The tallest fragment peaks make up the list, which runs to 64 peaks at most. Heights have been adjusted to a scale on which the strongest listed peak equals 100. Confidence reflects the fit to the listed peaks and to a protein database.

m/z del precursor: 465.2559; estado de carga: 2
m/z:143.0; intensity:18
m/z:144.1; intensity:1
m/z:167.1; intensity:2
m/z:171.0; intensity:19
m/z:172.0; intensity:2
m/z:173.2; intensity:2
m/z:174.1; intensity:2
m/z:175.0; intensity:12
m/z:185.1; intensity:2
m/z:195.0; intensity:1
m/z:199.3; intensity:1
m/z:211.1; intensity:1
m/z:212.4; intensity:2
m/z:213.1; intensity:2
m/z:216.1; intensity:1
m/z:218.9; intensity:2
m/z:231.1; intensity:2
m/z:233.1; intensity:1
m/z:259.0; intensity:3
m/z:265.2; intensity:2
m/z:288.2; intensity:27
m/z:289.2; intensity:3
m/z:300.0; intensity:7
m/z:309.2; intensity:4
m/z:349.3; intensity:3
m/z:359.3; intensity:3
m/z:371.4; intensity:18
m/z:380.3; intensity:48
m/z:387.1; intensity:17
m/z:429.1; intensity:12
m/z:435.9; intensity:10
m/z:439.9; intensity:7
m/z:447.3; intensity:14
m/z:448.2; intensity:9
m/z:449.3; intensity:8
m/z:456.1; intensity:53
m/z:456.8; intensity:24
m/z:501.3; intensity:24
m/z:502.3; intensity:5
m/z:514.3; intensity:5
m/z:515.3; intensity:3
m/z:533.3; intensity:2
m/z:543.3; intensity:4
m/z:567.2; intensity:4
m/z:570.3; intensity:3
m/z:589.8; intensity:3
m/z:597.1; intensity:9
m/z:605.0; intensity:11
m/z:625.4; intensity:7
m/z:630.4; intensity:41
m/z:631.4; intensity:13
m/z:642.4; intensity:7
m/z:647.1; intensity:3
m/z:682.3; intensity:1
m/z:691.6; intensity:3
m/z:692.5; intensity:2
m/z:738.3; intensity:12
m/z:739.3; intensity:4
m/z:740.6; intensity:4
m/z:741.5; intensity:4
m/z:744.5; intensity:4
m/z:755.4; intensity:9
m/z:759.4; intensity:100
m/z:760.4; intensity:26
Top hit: GIEENVLR - confident, 99%
Molecular formula: C39H68N12O14
Precursor error: -0.6 ppm
Intensity explained: 69%
Cleavages seen: 6 of 7
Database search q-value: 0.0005
Protein: Nck-associated protein 5-like (NCKAP5L, Q9HCH0)
Position in protein: 890-897
Protein's organism: Homo sapiens
Stretches of unproven order: G1-I2
Assigned peaks: 175.0 = y1 | 288.2 = y2 | 387.1 = y3 | 501.3 = y4 | 630.4 = y5 | 759.4 = y6 | 380.3 = y6++ | 171.0 = b2 | 429.1 = b4 | 543.3 = b5 | 642.4 = b6 | 755.4 = b7 | 738.3 = b7-NH3 | 143.0 = a2 | 456.1 = precursor-H2O++ | 502.3 = y4 13C | 631.4 = y5 13C | 739.3 = b7-NH3 13C | 760.4 = y6 13C

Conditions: Sample from Homo sapiens. Sample details: strain: MCF-7; material: cells; extract: immunoprecipitate, in-gel trypsin digest. The peptides result from digestion with trypsin. Expect fragment mass errors of up to 0.5 m/z.